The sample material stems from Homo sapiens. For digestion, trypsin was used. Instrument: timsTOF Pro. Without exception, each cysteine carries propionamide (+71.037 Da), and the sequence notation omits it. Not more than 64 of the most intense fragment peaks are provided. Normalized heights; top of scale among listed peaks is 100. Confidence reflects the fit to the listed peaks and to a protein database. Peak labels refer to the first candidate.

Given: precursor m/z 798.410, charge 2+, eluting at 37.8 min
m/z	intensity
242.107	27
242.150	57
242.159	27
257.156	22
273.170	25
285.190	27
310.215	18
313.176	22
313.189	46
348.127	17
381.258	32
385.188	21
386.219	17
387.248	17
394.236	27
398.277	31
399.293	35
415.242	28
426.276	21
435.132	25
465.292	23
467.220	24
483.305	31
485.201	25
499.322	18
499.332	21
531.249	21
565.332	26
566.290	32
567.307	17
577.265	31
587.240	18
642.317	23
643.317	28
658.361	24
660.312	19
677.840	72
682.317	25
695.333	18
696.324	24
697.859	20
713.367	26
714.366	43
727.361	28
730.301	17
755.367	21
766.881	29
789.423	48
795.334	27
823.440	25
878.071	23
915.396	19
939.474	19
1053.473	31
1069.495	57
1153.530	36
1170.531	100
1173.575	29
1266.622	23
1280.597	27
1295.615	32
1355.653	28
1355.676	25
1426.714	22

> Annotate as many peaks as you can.
y4 at 566.290; y5 +E at 695.333; y6 +K at 823.440; y8 +MD at 1069.495; y9 +T at 1170.531; y10++ +I at 642.317; y11++ +A at 677.840; y12++ +A at 713.367; b3 +GLA at 242.150; b4 +A at 313.189; b5 +I at 426.276; b7 +TM at 658.361; y9-NH3 at 1153.530; y9-NH3++ at 577.265; y10-NH3 at 1266.622; b8-H2O at 755.367; a4 at 285.190; a5 at 398.277

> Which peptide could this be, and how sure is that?
GLAAITMDKEYQQK, almost certain, 99%

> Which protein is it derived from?
Intermembrane lipid transfer protein VPS13C (VPS13C, Q709C8), residues 3488 to 3501.

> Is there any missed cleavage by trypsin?
1, on the C-terminal side of K9.

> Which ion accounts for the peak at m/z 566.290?
Identity of m/z 566.290: y4 - the last 4 residues (YQQK), charge 1+.